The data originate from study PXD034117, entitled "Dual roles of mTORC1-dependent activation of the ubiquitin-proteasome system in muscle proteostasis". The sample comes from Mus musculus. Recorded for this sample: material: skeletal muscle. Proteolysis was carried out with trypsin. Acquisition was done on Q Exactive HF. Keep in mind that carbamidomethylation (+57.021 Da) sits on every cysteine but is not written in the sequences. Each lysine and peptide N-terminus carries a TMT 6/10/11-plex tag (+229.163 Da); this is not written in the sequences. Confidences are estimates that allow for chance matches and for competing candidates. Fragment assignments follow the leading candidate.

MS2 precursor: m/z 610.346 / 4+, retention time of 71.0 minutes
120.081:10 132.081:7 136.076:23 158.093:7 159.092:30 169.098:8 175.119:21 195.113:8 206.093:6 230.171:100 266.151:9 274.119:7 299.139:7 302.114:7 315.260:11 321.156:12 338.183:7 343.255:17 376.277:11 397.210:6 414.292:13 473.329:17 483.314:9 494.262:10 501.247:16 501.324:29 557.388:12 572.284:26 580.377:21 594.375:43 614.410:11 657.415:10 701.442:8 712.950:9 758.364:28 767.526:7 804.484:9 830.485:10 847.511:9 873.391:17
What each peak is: 175.12 y1 +R; 338.18 y2 +Y; 501.25 y3 +Y; 572.28 y4 +A; 758.36 y5 +W; 873.39 y6 +D; 343.26 b1 +L; 414.29 b2 +A; 501.32 b3 +S; 614.41 b4 +L; 701.44 b5 +S; 830.49 b6 +E; 594.38 b7^2 +K; 158.09 y1-17; 321.16 y2-17; 483.31 b3-18; 315.26 a1; 473.33 a3; 169.10 int(PA); 195.11 int(PP); 266.15 int(PPA); 274.12 int(DW-28); 302.11 int(DW); 397.21 int(PAID); 494.26 int(PPAID); 136.08 Imm-Y; 159.09 Imm-W; 230.17 whole tag
Candidate: LASLSEKPPAIDWAYYR, high
Formula: C109[13C]8H178N24[15N]2O30
Theoretical neutral mass: 2437.3411 Da
Explained intensity: 81%
Protein's organism: Mus musculus
Measured neutral mass: 2437.355 Da
Order taken from the database: P8-I11